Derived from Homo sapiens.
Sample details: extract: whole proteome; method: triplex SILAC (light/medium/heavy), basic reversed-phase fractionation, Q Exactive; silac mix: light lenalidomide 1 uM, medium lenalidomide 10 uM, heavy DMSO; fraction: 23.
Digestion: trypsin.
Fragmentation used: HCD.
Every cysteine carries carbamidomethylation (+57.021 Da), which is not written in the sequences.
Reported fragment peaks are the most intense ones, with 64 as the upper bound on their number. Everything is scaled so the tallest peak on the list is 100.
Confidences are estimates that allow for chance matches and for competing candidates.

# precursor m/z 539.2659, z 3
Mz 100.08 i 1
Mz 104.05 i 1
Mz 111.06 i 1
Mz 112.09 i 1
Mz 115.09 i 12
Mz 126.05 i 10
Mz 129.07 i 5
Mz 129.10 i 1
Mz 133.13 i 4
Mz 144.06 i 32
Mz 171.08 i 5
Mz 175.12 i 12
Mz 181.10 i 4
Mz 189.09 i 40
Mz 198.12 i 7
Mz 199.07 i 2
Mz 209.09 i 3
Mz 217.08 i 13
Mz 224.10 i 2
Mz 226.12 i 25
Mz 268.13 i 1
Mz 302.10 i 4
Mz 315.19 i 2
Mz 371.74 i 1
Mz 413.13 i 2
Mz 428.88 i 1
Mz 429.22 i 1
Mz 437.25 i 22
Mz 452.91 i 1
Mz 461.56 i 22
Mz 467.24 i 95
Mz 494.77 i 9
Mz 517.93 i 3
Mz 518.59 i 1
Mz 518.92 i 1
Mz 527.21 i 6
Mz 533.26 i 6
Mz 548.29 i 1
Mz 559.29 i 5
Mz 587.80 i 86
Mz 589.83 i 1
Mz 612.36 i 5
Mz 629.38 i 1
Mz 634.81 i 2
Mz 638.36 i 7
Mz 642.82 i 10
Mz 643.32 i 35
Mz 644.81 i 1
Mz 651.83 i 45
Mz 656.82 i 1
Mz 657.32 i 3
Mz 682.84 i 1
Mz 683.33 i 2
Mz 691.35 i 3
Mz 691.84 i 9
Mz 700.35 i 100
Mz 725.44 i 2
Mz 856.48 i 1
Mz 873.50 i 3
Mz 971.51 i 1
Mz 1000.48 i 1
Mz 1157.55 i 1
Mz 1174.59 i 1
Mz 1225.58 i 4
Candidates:
1) DTPQGEDMLNAIRR (0.99)
Formula: C65H110N22O24S; Error: -1.6 ppm; Matched intensity: 80%; Protein: Protein MTSS 1 (MTSS1, O43312); Position in protein: 724-737; Stretches of unproven order: D1-T2, N10-R13
Marked peaks:
y12++	700.35
y12+++	467.24
y10++	587.80
y11++	651.83
a2	189.09
y11-NH3++	643.32
int(PQ)	226.12
y7++	437.25
b2	217.08
y1	175.12
y11-H2O++	642.82
y12-NH3++	691.84
y8++	494.77
int(PQ-CO)	198.12
parent-H2O+++	533.26
int(PQGED)	527.21
y5-NH3	612.36
y9++	559.29
int(GED)	302.10
y7	873.50
y12-H2O++	691.35
b2-H2O	199.07
y6-NH3	725.44
y5++	315.19
y8-NH3	971.51
y7-NH3	856.48
Imm-M	104.05
y10	1174.59
Imm-R-NH3	112.09
y5	629.38
y10-NH3	1157.55
y6++	371.74